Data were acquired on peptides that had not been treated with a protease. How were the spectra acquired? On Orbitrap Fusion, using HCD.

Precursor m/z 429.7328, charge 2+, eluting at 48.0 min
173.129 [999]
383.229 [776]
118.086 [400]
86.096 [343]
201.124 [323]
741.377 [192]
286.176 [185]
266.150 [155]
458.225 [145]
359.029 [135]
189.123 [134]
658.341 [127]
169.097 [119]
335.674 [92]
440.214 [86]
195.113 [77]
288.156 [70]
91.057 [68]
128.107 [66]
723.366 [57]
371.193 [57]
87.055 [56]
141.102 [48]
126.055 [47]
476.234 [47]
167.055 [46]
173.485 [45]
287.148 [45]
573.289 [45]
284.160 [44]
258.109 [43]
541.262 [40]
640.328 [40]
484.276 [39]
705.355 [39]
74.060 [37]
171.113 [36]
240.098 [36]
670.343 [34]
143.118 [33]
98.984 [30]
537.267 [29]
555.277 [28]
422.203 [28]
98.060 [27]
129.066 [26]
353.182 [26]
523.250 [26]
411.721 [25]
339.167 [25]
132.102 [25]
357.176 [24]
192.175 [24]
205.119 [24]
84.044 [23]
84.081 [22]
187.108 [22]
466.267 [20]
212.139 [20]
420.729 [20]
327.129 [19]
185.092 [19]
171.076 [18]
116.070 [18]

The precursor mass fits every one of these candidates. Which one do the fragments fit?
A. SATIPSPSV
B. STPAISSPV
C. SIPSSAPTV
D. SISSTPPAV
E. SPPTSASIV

SISSTPPAV, labeled D. A count of matched b and y ions gives 3 for A, 3 for B, 5 for C, 12 for D and 4 for E.

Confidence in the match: very strong
Peak labels: y1 = 118.09; y2 = 189.12; y3 = 286.18; y4 = 383.23; y5 = 484.28; y7 = 658.34; b2 = 201.12; b3 = 288.16; b5 = 476.23; b6 = 573.29; b7 = 670.34; b8 = 741.38; y2-H2O = 171.11; y5-H2O = 466.27; y7-H2O = 640.33; b4-H2O = 357.18; b5-H2O = 458.23; b6-H2O = 555.28; b8-H2O = 723.37; a2 = 173.13; precursor-H2O++ = 420.73; PA-CO internal = 141.10; PA internal = 169.10; PP internal = 195.11; PPA internal = 266.15; immonium T = 74.06; immonium L/I = 86.10